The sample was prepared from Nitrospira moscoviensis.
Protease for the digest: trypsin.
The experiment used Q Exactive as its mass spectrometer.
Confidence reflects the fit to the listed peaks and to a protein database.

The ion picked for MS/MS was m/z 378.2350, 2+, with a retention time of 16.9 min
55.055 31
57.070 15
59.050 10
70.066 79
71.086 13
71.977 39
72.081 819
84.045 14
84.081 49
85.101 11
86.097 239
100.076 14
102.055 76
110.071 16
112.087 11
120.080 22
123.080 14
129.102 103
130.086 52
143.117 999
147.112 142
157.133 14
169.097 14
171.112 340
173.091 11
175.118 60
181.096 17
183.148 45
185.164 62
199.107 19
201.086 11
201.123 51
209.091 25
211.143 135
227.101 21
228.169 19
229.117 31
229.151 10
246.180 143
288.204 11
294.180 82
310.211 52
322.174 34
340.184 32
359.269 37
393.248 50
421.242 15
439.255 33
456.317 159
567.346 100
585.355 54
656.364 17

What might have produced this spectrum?
AVEPLVK (confident, 99%)

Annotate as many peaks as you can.
147.112: y1; 246.180: y2; 456.317: y4; 585.355: y5; 171.112: b2; 129.102: y1-H2O; 130.086: y1-NH3; 228.169: y2-H2O; 229.151: y2-NH3; 567.346: y5-H2O; 143.117: a2; 183.148: int. PL-CO; 199.107: int. EP-CO; 201.123: int. VE-CO; 209.091: int. EP-H2O; 211.143: int. PL; 227.101: int. EP; 229.117: int. VE; 310.211: int. PLV; 322.174: int. EPL-H2O; 340.184: int. EPL; 439.255: int. VEPL; 70.066: imm(P); 72.081: imm(V); 84.045: imm(E-H2O); 84.081: imm(K-NH3); 86.097: imm(L/I); 102.055: imm(E)

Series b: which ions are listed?
b2.

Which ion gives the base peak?
The signal at m/z 143.117 corresponds to a2, namely the first 2 residues (AV), charge 1+, minus CO.

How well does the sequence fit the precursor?
The calculated m/z comes out at 378.2367, for an error of -4.6 ppm.

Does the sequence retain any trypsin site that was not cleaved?
Count: 0.